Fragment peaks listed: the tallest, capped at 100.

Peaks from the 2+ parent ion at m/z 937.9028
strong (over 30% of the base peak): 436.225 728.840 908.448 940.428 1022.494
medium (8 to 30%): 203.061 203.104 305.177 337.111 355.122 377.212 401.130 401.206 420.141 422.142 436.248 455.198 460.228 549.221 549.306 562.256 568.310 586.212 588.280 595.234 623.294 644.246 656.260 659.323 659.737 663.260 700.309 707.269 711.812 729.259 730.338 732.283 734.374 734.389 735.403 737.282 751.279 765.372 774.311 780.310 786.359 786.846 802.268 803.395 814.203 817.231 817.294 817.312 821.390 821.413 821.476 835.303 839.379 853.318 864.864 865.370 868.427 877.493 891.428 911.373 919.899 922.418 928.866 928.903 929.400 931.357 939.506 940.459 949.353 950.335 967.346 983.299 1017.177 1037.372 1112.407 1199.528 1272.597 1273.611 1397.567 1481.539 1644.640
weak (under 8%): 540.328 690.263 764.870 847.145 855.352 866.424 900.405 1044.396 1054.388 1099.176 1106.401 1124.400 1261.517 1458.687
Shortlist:
1. ESSDPSSYNSSGQLMASK - 0.99
Elemental formula: C75H119N21O33S | Error: -4.8 ppm | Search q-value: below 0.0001 | Measured neutral mass: 1873.791 Da | Order not shown by the fragments: E1-S3, P5-S6, G12-Q13, A16-K18
Annotated peaks: 305.177 [y3], 436.225 [y4], 549.306 [y5], 734.389 [y7], 821.413 [y8], 908.448 [y9], 1022.494 [y10], 1272.597 [y12], 728.840 [y14²⁺], 786.359 [y15²⁺], 690.263 [b7], 853.318 [b8], 967.346 [b9], 1054.388 [b10], 803.395 [y8-H2O], 891.428 [y9-NH3], 864.864 [y17-NH3²⁺], 401.130 [b4-H2O], 835.303 [b8-H2O], 949.353 [b9-H2O], 950.335 [b9-NH3], 1037.372 [b10-NH3], 1124.400 [b11-NH3], 928.903 [prec-H2O²⁺], 929.400 [prec-NH3²⁺], 865.370 [y17-NH3²⁺ isotope], 1273.611 [y12 isotope]

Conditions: Species: Homo sapiens. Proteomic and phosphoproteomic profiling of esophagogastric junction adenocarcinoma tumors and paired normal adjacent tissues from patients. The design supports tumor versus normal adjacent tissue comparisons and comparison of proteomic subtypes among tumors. Sample conditions: material: esophagogastric junction tissue. The peptides result from digestion with trypsin. Instrument = autoflex.